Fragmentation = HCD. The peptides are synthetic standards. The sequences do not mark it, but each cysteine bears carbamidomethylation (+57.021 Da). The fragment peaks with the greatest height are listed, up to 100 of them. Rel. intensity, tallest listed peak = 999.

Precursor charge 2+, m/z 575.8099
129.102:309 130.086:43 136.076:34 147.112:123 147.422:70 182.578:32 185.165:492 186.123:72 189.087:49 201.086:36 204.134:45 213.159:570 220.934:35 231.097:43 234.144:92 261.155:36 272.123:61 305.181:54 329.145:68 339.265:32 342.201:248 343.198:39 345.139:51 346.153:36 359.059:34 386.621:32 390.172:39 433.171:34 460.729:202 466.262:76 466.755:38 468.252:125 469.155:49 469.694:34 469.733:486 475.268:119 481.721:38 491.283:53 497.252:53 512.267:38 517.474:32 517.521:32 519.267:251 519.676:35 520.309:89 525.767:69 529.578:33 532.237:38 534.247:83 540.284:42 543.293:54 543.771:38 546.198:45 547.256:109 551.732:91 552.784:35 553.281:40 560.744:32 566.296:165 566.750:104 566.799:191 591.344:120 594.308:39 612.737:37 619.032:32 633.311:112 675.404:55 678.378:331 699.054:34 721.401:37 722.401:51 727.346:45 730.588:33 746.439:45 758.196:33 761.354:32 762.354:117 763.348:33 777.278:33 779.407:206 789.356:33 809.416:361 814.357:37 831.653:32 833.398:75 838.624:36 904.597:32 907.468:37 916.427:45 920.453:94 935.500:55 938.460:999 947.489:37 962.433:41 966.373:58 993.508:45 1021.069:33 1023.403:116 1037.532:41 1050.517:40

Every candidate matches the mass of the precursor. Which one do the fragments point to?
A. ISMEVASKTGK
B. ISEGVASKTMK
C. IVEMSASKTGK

C
Matching the b and y ions to the spectrum gives 8 for A, 3 for B and 14 for C.

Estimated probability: 99%
Fragment assignments: y1-H2O = 129.102, y1-NH3 = 130.086, y1 = 147.112, a2 = 185.165, y2-H2O = 186.123, y2 = 204.134, b2 = 213.159, y3 = 305.181, b3 = 342.201, y9-H2O++ = 460.729, y9++ = 469.733, y10++ = 519.267, y5 = 520.309, p-H2O++ = 566.799, y6 = 591.344, y7 = 678.378, y8 = 809.416, y9-H2O = 920.453, y9 = 938.460, b9 = 947.489, y10 = 1037.532